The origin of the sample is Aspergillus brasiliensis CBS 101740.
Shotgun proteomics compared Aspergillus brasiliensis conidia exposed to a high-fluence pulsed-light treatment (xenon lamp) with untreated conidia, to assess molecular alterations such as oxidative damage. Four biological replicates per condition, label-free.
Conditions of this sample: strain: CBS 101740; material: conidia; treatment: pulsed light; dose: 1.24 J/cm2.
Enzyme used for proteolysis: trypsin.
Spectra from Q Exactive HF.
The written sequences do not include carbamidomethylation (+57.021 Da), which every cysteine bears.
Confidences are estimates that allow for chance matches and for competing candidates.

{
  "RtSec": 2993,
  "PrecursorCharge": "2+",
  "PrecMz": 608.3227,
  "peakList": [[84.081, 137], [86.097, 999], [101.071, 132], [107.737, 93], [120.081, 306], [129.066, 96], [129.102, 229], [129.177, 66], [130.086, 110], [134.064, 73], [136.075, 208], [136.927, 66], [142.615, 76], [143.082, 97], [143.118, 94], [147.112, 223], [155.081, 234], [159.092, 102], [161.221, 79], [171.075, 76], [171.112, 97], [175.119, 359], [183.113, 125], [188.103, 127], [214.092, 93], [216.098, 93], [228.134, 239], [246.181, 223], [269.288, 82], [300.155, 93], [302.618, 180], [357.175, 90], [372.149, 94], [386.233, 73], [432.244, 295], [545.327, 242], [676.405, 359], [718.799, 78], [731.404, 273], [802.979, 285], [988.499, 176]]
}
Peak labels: 147.112 = y1 +K; 246.181 = y2 +V; 432.244 = y4 +GE; 545.327 = y5 +L; 731.404 = y6 +W; 988.499 = y8 +EQ; 228.134 = b2 +LN; 357.175 = b3 +E; 129.102 = y1-H2O; 130.086 = y1-NH3; 143.118 = int. LG-CO; 171.112 = int. LG; 300.155 = int. LGE; 372.149 = int. NEQ; 84.081 = imm K-NH3; 86.097 = imm L/I; 101.071 = imm Q; 159.092 = imm W
First choice: LNEQWLGEVK (prob. 99%)
Mods: none
Chemical formula: C55H86N14O17
Calculated monoisotopic mass: 1214.6295 Da
Precursor error: +1.1 ppm
Intensity explained: 54%
Bonds covered: 7 of 9
From protein: Aspartate aminotransferase (ASPBRDRAFT_75586, A0A1L9UGV4)